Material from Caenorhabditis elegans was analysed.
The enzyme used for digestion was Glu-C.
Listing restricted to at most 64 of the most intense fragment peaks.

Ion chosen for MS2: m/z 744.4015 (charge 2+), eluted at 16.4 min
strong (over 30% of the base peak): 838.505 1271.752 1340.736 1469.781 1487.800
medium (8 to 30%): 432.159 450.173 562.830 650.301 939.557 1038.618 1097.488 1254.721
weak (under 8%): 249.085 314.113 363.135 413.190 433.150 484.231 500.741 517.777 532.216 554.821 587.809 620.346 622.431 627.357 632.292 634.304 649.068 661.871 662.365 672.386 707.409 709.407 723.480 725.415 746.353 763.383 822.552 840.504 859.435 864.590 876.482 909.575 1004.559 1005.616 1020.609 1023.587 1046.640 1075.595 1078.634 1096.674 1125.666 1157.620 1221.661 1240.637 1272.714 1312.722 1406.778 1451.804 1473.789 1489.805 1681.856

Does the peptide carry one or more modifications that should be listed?
No, nothing to report.

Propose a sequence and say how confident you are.
1) SEPVAKLITVSNTE | 99%

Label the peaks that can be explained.
y6 at 650.30; y7 at 763.38; y8 at 876.48; y9 at 1004.56; y10 at 1075.60; b5 at 484.23; b7 at 725.42; b8 at 838.51; b9 at 939.56; b10 at 1038.62; b11 at 1125.67; b12(2+) at 620.35; b13 at 1340.74; y4-17 at 433.15; y5-17 at 532.22; y6-18 at 632.29; y7-17 at 746.35; y8-17 at 859.44; y11-17 at 1157.62; y12-18(2+) at 627.36; b7-18 at 707.41; b10-18 at 1020.61; b11-17(2+) at 554.82; b12-18 at 1221.66; b13-18(2+) at 661.87; b13-17(2+) at 662.37; precursor at 1487.80; int(PVAKLI) at 622.43